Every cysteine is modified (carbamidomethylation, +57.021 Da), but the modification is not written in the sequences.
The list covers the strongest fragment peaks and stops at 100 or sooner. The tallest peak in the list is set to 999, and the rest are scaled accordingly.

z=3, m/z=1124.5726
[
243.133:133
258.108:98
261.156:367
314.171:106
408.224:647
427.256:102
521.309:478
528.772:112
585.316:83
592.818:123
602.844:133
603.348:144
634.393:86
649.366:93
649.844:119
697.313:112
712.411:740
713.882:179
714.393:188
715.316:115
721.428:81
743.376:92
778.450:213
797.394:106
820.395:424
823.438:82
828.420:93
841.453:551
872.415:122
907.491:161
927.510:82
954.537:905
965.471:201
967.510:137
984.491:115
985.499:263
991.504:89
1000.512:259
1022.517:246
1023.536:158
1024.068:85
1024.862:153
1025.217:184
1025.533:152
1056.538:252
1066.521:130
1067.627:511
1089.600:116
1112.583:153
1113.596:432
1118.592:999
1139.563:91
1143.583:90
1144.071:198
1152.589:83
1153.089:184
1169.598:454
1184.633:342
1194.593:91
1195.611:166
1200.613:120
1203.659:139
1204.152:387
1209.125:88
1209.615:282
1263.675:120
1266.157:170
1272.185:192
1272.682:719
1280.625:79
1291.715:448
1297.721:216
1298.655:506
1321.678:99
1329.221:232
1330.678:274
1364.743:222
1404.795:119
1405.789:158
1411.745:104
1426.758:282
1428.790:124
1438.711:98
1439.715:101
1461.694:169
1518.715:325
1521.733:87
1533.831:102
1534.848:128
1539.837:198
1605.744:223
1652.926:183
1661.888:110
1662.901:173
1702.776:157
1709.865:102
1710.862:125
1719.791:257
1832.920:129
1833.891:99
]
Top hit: EGISQEALHTQMLTAVQ[Deamidated]EISHLIEPLANAAR - probable
Backbone bonds with an ion: 17 of 30
Source protein: Talin-1 (TLN1, Q9Y490)
Protein's organism: Homo sapiens
Precursor neutral mass: 3370.696 Da
Fragment assignments:
| m/z | ion |
|---|---|
| 712.411 | y7 |
| 841.453 | y8 |
| 954.537 | y9 |
| 1067.627 | y10 |
| 602.844 | y11++ |
| 1291.715 | y12 |
| 1404.795 | y13 |
| 1533.831 | y14 |
| 1662.901 | y15 |
| 967.510 | y18++ |
| 1024.068 | y19++ |
| 1089.600 | y20++ |
| 1204.152 | y22++ |
| 1272.682 | y23++ |
| 1329.221 | y24++ |
| 1364.743 | y25++ |
| 715.316 | b7 |
| 828.420 | b8 |
| 965.471 | b9 |
| 1066.521 | b10 |
| 1194.593 | b11 |
| 1438.711 | b13 |
| 1709.865 | b16 |
| 984.491 | b18++ |
| 1153.089 | b21++ |
| 1209.615 | b22++ |
| 1266.157 | b23++ |
| 1330.678 | b24++ |
| 243.133 | y5-NH3++ |
| 823.438 | y8-H2O |
| 1195.611 | y22-NH3++ |
| 1263.675 | y23-H2O++ |
| 697.313 | b7-H2O |
| 1521.733 | b14-H2O |
| 797.394 | b15-NH3++ |
| 1144.071 | b21-H2O++ |
| 1200.613 | b22-H2O++ |
| 1321.678 | b24-H2O++ |
| 1426.758 | b26-H2O++ |
| 1118.592 | prec-H2O+++ |
| 258.108 | int QE |
| 314.171 | int EAL |
| 603.348 | y11++ iso1 |
| 1405.789 | y13 iso1 |
| 1439.715 | b13 iso1 |
| 1534.848 | y14 iso1 |
| 1710.862 | b16 iso1 |
Probably co-isolated: KPPTFGDASVIALELLNSGYEFDEGSIIFNK, charge 3, m/z 1124.57; its peaks: y2 261.156, y3 408.224, y4 521.309, y5 634.393, y6 721.428, b7 743.376, y7 778.450, y8 907.491, b10 1000.512, y9 1022.517, b11 1113.596, y10 1169.598, b12 1184.633, b13 1297.721, y12 1461.694, y13 1518.715, y14 1605.744, y15 1719.791

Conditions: organism=Homo sapiens. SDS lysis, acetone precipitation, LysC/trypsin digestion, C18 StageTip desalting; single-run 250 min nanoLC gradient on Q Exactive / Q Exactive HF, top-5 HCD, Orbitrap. Recorded for this sample: material: high-grade serous ovarian tumour tissue; clinical group: high-grade serous ovarian cancer. The sample was digested using trypsin. Fragmentation used: HCD.